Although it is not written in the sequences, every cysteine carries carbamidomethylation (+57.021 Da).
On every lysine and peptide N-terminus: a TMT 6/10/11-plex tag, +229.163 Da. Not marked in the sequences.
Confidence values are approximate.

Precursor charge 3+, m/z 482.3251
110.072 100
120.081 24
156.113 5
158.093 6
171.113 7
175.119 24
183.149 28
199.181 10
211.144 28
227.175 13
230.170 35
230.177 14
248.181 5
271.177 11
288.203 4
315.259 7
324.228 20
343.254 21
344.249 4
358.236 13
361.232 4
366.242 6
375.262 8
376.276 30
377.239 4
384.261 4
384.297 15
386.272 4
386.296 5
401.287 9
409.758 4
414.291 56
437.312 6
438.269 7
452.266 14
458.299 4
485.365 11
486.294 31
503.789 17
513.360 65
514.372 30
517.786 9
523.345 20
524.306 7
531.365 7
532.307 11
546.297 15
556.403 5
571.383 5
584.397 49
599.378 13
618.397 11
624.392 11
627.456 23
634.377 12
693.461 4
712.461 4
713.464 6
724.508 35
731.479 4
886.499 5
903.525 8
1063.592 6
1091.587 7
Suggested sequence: LAVAHPLLLLR
Probability: 0.99
Molecular formula: C66[13C]4H122N17[15N]O14; Monoisotopic mass: 1443.9492 Da; Mass error: +2.9 ppm; Bond coverage: 10 of 10; Protein: Integrator complex subunit 1 (INTS1, Q8N201); Observed mass: 1443.953 Da; Order taken from the database: none
Peak annotations:
110.072 100 imm(H)
120.081 24 ?
156.113 5 ?
158.093 6 y1-NH3
171.113 7 internal-AV
175.119 24 y1
183.149 28 internal-PL-CO
199.181 10 internal-LL-CO
211.144 28 internal-PL
227.175 13 internal-LL
230.170 35 cleaved tag
230.177 14 ?
248.181 5 ?
271.177 11 y2-NH3
288.203 4 y2
315.259 7 a1
324.228 20 internal-PLL
343.254 21 b1
344.249 4 ?
358.236 13 ?
361.232 4 b5²⁺
366.242 6 ?
375.262 8 ?
376.276 30 ?
377.239 4 ?
384.261 4 y3-NH3
384.297 15 ?
386.272 4 ?
386.296 5 a2
401.287 9 y3
409.758 4 b6²⁺
414.291 56 b2
437.312 6 internal-PLLL
438.269 7 ?
452.266 14 ?
458.299 4 ?
485.365 11 a3
486.294 31 ?
503.789 17 ?
513.360 65 b3
514.372 30 y4
517.786 9 ?
523.345 20 ?
524.306 7 ?
531.365 7 ?
532.307 11 ?
546.297 15 ?
556.403 5 a4
571.383 5 ?
584.397 49 b4
599.378 13 ?
618.397 11 ?
624.392 11 ?
627.456 23 y5
634.377 12 ?
693.461 4 ?
712.461 4 ?
713.464 6 ?
724.508 35 y6
731.479 4 ?
886.499 5 ?
903.525 8 ?
1063.592 6 ?
1091.587 7 ?

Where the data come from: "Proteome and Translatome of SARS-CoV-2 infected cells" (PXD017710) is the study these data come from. Taxonomy: Homo sapiens. Sample details: run type: fraction series; material: cells; fraction: 8. Digestion protease: trypsin. These are HCD spectra acquired on Q Exactive HF.